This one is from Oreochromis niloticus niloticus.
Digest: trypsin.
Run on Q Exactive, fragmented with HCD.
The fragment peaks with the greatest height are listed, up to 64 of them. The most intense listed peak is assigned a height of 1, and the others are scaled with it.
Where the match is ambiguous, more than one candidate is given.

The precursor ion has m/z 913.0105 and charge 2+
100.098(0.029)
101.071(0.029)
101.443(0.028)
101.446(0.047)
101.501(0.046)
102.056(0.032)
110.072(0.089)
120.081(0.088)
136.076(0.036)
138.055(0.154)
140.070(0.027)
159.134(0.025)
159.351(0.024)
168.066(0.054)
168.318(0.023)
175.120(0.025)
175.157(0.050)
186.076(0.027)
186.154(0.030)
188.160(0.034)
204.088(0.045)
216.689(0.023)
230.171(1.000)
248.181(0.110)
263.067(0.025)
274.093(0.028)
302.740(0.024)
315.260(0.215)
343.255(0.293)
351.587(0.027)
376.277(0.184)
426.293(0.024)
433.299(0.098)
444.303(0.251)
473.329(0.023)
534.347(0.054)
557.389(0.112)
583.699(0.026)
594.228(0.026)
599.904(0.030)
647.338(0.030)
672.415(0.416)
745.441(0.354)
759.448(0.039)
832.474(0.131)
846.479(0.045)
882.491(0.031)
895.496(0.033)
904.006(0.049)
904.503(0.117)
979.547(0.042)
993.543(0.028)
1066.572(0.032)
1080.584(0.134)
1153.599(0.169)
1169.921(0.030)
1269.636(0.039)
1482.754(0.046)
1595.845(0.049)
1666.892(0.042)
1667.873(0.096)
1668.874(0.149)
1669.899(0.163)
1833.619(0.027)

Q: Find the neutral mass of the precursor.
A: The m/z less the proton mass (1.00728), all multiplied by 2, is 1824.006 Da.

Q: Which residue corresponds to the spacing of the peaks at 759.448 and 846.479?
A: A residue mass of 87.032, that of serine (S), matches the observed gap of 87.031.

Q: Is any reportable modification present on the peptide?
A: Yes. Modification list: a TMT 6/10/11-plex tag on the N-terminus and a TMT 6/10/11-plex tag on K13.

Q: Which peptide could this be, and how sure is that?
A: (+229.16)-LTLDSSFSPNTGK(+229.16) (0.99)

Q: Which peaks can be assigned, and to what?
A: 376.277 [y1+], 433.299 [y2+], 534.347 [y3+], 745.441 [y5+], 832.474 [y6+], 979.547 [y7+], 1066.572 [y8+], 1153.599 [y9+], 343.255 [b1+], 444.303 [b2+], 557.389 [b3+], 672.415 [b4+], 759.448 [b5+], 846.479 [b6+], 993.543 [b7+], 1080.584 [b8+], 426.293 [b2-H2O+], 315.260 [a1+], 904.006 [parent-H2O++], 904.503 [parent-NH3++], 120.081 [immonium F], 230.171 [intact tag]

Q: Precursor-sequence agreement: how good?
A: Theoretical m/z = 913.0090, thus error = +1.6 ppm.